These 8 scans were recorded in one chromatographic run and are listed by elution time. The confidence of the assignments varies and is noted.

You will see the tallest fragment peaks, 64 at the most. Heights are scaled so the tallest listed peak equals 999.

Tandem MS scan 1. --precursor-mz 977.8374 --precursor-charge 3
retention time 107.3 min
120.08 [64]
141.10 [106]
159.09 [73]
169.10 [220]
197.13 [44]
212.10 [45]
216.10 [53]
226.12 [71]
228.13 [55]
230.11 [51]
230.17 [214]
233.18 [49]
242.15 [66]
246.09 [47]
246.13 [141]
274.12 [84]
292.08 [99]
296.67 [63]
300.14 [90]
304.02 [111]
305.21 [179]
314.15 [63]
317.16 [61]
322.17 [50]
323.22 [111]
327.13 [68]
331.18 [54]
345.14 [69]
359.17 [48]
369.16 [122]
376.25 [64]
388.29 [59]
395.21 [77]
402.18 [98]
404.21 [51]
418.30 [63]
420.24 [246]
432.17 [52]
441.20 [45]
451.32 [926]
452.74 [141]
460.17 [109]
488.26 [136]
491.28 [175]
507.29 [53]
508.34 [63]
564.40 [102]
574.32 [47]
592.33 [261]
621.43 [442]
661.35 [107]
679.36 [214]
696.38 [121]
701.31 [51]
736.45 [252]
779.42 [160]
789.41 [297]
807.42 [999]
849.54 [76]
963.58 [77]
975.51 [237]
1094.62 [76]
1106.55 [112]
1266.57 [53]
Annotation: 141.10 [internal PA-28]; 169.10 [internal PA]; 212.10 [internal QT-18]; 216.10 [internal SQ]; 226.12 [internal QP]; 228.13 [internal NL]; 230.11 [internal QT]; 242.15 [internal LQ]; 246.09 [internal MN]; 246.13 [internal C[Carbamidomethyl]L-28]; 274.12 [internal C[Carbamidomethyl]L]; 292.08 [internal MC[Carbamidomethyl]]; 300.14 [internal PAM]; 305.21 [cleaved tag]; 327.13 [internal QTD-18]; 345.14 [internal QTD]; 359.17 [internal IMN]; 402.18 [internal C[Carbamidomethyl]LQ]; 420.24 [b1]; 451.32 [y1]; 460.17 [internal PAMC[Carbamidomethyl]]; 491.28 [b2]; 564.40 [y2]; 574.32 [b3-18]; 592.33 [b3]; 621.43 [y3]; 661.35 [b4-18]; 679.36 [b4]; 701.31 [internal PAMC[Carbamidomethyl]LQ]; 736.45 [y4]; 779.42 [a5]; 789.41 [b5-18]; 807.42 [b5]; 849.54 [y5]; 963.58 [y6]; 975.51 [b7]; 1094.62 [y7]; 1106.55 [b8]; 1266.57 [b9]
What it could be:
- [TMTpro]-DATSQPAMC[Carbamidomethyl]LQTDIMNLDGIK[TMTpro] selected as M+1: firm, 99%
Precursor neutral mass: 2930.490 Da (M+1 peak)

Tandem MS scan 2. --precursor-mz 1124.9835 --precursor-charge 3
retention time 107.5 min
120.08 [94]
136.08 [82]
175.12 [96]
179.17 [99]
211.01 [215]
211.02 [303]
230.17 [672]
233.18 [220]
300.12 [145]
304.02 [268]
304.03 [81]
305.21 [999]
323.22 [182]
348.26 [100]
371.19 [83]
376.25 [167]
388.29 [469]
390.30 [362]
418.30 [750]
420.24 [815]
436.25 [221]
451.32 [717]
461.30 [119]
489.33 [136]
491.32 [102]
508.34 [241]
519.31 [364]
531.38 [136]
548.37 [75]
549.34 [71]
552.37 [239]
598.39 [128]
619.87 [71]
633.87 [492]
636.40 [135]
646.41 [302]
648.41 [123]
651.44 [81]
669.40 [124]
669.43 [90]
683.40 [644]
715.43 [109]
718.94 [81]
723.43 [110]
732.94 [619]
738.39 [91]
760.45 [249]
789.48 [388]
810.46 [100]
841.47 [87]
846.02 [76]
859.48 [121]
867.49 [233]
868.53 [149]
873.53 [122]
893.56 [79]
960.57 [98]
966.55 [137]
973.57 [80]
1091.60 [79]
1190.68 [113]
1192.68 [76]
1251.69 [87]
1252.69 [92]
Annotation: 305.21 [cleaved tag]; 390.30 [a1]; 418.30 [b1]; 451.32 [y1]; 491.32 [y2-17]; 508.34 [y2]; 531.38 [b2]; 636.40 [y4]; 646.41 [b3]; 723.43 [y5]; 760.45 [b4]; 810.46 [y6]; 867.49 [y7]; 868.53 [b10(2+)]; 873.53 [b5]; 960.57 [b6]; 966.55 [y8]; 1091.60 [b7]; 1190.68 [b8]
What it could be:
- [TMTpro]-ILDNLSMVIK[TMTpro]PGETTALVGSSGAGK[TMTpro] selected as M+2: firm, 99%
Precursor neutral mass: 3371.929 Da (M+2 peak)

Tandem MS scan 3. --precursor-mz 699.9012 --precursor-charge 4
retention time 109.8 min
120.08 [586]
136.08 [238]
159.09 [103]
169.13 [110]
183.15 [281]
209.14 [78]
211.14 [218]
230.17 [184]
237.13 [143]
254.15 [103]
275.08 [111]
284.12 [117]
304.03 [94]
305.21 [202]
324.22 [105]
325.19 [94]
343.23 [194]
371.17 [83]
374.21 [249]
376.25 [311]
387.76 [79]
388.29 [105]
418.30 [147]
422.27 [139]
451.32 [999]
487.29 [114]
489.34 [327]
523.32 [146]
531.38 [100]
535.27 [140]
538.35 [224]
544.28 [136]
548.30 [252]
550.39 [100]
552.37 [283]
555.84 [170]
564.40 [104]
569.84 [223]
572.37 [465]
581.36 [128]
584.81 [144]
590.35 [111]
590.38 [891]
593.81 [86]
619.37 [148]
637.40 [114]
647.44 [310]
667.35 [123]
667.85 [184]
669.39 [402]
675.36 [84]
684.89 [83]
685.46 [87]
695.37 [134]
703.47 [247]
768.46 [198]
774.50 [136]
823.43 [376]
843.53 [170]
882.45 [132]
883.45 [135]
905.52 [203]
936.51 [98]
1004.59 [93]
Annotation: 136.08 [Imm-Y]; 305.21 [cleaved tag]; 371.17 [internal C[Carbamidomethyl]PL]; 374.21 [internal PLY]; 376.25 [b1]; 451.32 [y1]; 487.29 [internal PLYI]; 489.34 [b2]; 538.35 [y2]; 572.37 [b3-18]; 590.38 [b3]; 669.39 [y3]; 685.46 [b4-18]; 703.47 [b4]; 768.46 [y4]; 774.50 [b5]; 843.53 [b6-18]; 905.52 [y5]; 1004.59 [y6]
What it could be:
- [TMTpro]-AITIASAVNC[Carbamidomethyl]PLYIVHVMSK[TMTpro] selected as M+1: good, 95%
Precursor neutral mass: 2795.576 Da (M+1 peak)

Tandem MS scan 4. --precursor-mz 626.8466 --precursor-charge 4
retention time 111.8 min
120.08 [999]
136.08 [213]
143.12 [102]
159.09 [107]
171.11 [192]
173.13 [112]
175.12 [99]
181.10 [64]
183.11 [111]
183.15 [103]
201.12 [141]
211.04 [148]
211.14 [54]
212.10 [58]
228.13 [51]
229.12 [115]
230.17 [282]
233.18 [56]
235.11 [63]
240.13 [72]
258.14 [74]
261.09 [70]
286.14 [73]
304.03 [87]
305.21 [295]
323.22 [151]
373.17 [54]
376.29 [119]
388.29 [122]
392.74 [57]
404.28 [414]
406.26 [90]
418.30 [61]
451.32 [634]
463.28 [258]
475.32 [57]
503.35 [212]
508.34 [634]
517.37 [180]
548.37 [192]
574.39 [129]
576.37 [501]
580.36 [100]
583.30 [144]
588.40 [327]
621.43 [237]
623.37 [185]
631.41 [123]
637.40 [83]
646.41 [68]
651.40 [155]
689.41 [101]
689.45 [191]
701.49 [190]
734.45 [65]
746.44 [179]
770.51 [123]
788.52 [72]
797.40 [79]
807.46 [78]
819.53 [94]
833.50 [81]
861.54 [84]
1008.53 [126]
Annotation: 120.08 [Imm-F]; 228.13 [internal GIG]; 240.13 [internal GIS-18]; 258.14 [internal GIS]; 286.14 [internal VAD]; 305.21 [cleaved tag]; 373.17 [internal SLDG]; 376.29 [a1]; 404.28 [b1]; 451.32 [y1]; 503.35 [b2]; 508.34 [y2]; 574.39 [b3]; 623.37 [y3]; 689.41 [b4]; 746.44 [b5]; 1008.53 [b7]
What it could be:
- [TMTpro]-VVADGFDFAN[Deamidated]GIGISLDGK[TMTpro]: tentative, 60%
- [TMTpro]-VVADGFDFANGIGISLDGK[TMTpro] selected as M+1: speculative, 30%
Deamidation and a 13C precursor both add about 1 Da.
Precursor neutral mass: 2503.357 Da

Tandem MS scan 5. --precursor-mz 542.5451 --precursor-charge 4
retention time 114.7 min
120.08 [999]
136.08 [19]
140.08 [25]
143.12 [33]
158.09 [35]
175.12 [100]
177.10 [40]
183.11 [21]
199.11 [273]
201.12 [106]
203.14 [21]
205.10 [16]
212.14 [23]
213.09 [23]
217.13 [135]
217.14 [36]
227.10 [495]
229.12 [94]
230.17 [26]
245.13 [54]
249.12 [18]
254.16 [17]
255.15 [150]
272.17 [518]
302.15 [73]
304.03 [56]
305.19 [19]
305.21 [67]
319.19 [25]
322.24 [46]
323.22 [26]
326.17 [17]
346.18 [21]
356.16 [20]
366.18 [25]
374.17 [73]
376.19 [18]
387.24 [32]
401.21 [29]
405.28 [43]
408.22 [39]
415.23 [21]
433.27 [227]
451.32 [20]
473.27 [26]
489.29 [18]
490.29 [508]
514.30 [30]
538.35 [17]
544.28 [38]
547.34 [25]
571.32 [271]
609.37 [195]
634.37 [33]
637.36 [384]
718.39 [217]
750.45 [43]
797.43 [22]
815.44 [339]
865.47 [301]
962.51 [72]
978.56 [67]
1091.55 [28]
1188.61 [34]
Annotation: 120.08 [Imm-F]; 158.09 [y1-17]; 175.12 [y1]; 177.10 [internal GF-28]; 199.11 [internal PE-28]; 201.12 [internal ID-28]; 205.10 [internal GF]; 217.13 [internal FP-28]; 227.10 [internal PE]; 229.12 [internal ID]; 245.13 [internal FP]; 254.16 [y2-18]; 255.15 [y2-17]; 272.17 [y2]; 302.15 [internal PFG]; 305.21 [cleaved tag]; 326.17 [internal DLP]; 356.16 [internal PEF-18]; 374.17 [internal PEF]; 376.19 [internal FID]; 401.21 [y3]; 405.28 [a1]; 408.22 [y7(2+)]; 415.23 [internal PFGL]; 433.27 [b1]; 473.27 [b2-17]; 490.29 [b2]; 514.30 [y4]; 544.28 [internal PFGLE]; 571.32 [y5]; 609.37 [a3]; 637.36 [b3]; 718.39 [y6]; 750.45 [b4]; 797.43 [y7-18]; 815.44 [y7]; 865.47 [b5]; 962.51 [y8]; 978.56 [b6]; 1091.55 [y9]; 1188.61 [y10]
What it could be:
- [TMTpro]-QGFIDLPEFPFGLEPR selected as M+1: firm, 99%
Precursor neutral mass: 2166.151 Da (M+1 peak)

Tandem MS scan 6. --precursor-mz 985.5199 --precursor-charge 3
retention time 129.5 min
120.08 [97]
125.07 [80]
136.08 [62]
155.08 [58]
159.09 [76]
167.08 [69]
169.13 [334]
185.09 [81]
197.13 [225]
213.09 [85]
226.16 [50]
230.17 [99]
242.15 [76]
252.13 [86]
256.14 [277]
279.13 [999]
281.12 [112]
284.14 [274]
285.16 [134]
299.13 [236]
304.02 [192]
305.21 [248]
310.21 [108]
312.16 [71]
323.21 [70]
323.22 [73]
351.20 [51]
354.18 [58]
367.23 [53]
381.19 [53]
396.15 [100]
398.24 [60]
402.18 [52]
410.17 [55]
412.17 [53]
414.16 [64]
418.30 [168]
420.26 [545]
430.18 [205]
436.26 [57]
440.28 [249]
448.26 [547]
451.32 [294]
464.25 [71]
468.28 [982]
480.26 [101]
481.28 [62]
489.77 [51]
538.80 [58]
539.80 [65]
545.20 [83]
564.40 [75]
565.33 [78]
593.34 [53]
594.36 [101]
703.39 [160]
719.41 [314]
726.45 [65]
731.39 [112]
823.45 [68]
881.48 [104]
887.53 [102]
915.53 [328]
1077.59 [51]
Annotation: 136.08 [Imm-Y]; 159.09 [Imm-W]; 252.13 [internal PPG]; 279.13 [y2]; 281.12 [internal PSN-18]; 285.16 [internal LGN]; 299.13 [internal PSN]; 305.21 [cleaved tag]; 310.21 [internal PVL]; 312.16 [internal VDP]; 351.20 [internal PGPV]; 367.23 [internal PVLG]; 381.19 [internal PWP]; 398.24 [internal LGNL]; 410.17 [y3]; 414.16 [internal DPSN]; 430.18 [internal PSNM]; 440.28 [a1]; 448.26 [internal PPGPV]; 468.28 [b1]; 480.26 [internal PVPW]; 481.28 [internal PVLGN]; 565.33 [b2]; 593.34 [internal PWPVL]; 594.36 [internal PVLGNL]; 719.41 [b4]; 887.53 [a6]; 915.53 [b6]
What it could be:
- [TMTpro]-YPPGPVPWPVLGNLLQVDPSNMPY: good, 85%
Precursor neutral mass: 2953.538 Da

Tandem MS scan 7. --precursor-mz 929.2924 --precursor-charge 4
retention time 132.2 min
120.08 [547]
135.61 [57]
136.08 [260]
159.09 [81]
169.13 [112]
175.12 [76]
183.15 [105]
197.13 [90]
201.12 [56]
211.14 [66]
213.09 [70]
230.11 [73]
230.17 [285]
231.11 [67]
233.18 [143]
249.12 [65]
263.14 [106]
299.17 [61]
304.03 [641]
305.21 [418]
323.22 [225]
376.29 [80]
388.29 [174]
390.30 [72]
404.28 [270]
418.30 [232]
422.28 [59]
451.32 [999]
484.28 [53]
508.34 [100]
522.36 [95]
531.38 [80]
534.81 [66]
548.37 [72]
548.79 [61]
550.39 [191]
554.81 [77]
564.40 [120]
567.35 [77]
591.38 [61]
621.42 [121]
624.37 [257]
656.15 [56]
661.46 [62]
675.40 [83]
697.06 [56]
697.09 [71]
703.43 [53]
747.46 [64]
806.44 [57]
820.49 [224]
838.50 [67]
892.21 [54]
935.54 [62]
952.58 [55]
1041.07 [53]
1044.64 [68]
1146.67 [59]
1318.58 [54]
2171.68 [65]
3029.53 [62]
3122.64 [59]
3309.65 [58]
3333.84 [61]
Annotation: 120.08 [Imm-F]; 136.08 [Imm-Y]; 305.21 [cleaved tag]; 376.29 [a1]; 404.28 [b1]; 451.32 [y1]; 550.39 [y2]; 567.35 [b2]; 591.38 [internal GTK[TMTpro]]; 621.42 [y3]; 624.37 [b3]; 820.49 [b5]
What it could be:
- [TMTpro]-VYGPVFTLYFGTK[TMTpro]PTVILHGYEAVK[TMTpro] selected as M+2: good, 90%
Precursor neutral mass: 3713.140 Da (M+2 peak)

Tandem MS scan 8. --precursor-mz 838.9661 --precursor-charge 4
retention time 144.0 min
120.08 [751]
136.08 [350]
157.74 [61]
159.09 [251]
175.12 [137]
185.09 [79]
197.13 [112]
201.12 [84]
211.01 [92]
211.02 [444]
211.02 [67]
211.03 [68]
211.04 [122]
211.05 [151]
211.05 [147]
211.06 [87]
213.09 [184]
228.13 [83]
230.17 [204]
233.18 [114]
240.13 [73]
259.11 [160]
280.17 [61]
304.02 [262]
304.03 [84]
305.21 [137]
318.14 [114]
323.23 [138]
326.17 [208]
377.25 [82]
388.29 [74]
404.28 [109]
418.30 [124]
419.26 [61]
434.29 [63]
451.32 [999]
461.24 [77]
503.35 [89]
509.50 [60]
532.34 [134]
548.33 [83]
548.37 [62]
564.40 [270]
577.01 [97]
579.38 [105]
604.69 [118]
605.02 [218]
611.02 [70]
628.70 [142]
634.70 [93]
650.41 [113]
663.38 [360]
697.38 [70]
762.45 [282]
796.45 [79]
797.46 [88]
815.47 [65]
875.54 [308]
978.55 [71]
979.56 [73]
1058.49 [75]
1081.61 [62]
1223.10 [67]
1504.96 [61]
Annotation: 120.08 [Imm-F]; 136.08 [Imm-Y]; 159.09 [Imm-W]; 305.21 [cleaved tag]; 326.17 [internal IPD]; 419.26 [b1]; 434.29 [y1-17]; 451.32 [y1]; 532.34 [b2]; 564.40 [y2]; 663.38 [b3]; 762.45 [b4]; 875.54 [b5]
What it could be:
- [TMTpro]-NIMVIPDLYLNAGGVTVSYFEWLK[TMTpro] selected as M+2: good, 90%
Precursor neutral mass: 3351.835 Da (M+2 peak)

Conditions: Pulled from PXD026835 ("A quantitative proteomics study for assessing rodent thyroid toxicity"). The sample was taken from Rattus norvegicus. Male Wistar rats were fed the direct thyroid toxicant propylthiouracil or the indirect toxicant phenytoin at two doses for 2 or 4 weeks, or 4 weeks plus 2 weeks recovery, with vehicle-diet controls, to study thyroid toxicity by multi-omics. Liver and thyroid proteomes were measured in TMTpro 16-plex mixes, each combining treatment groups, controls and a pooled reference. The runs here are the two fractions of one liver TMT mix. Tissue lysed in RIPA buffer with inhibitors; SP3 digestion with trypsin; TMTpro 16-plex labelling; two fractions; nano-LC (UltiMate 3000, NanoMate ESI) on Q Exactive HF, top-15 data-dependent acquisition. Sample conditions: strain: Wistar (RjHan:WI), male; material: liver; fraction: 1. Proteins were proteolysed with trypsin. Fragment spectra were generated by HCD and measured on Q Exactive HF.